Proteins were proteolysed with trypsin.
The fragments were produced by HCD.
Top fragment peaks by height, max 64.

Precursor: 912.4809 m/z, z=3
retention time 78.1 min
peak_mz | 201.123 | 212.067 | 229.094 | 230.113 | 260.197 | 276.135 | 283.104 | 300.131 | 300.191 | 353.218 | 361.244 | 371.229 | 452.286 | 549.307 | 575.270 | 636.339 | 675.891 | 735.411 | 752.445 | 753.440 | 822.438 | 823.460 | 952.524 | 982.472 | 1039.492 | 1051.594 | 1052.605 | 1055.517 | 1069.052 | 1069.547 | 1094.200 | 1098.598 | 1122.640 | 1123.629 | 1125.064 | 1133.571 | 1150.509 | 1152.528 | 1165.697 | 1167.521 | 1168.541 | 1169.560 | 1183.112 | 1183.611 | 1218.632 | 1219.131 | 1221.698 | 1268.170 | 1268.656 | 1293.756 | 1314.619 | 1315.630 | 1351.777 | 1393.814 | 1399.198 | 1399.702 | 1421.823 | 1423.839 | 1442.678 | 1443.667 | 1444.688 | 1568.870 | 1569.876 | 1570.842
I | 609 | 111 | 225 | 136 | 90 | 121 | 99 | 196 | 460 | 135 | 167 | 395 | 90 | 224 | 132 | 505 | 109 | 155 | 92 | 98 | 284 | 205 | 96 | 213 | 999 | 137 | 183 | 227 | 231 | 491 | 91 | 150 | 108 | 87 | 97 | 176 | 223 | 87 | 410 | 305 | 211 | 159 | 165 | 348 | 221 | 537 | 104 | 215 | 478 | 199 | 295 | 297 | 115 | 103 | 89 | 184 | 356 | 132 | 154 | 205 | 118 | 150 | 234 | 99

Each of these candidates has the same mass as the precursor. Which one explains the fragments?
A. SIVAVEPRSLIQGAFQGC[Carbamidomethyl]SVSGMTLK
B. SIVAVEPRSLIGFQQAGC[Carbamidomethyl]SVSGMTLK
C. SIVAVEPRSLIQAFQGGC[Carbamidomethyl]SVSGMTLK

A fits best.

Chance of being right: 99%
Peak assignments:
mz,ion
201.123,b2
260.197,y2
276.135,internal-FQ
300.191,b3
353.218,b4-H2O
361.244,y3
371.229,b4
452.286,b5-H2O
549.307,y5
575.270,y11-H2O++
636.339,y6
675.891,b13++
735.411,y7
822.438,y8
982.472,y9
1039.492,y10
1052.605,b10
1069.052,y20++
1069.547,y20++ isotope
1125.064,y21-NH3++
1133.571,y21++
1165.697,b11
1183.112,y22++
1183.611,y22++ isotope
1218.632,y23++
1219.131,y23++ isotope
1268.170,y24++
1293.756,b12
1314.619,y12
1315.630,y12 isotope
1393.814,a14
1421.823,b14
1442.678,y14
1568.870,b15
1569.876,b15 isotope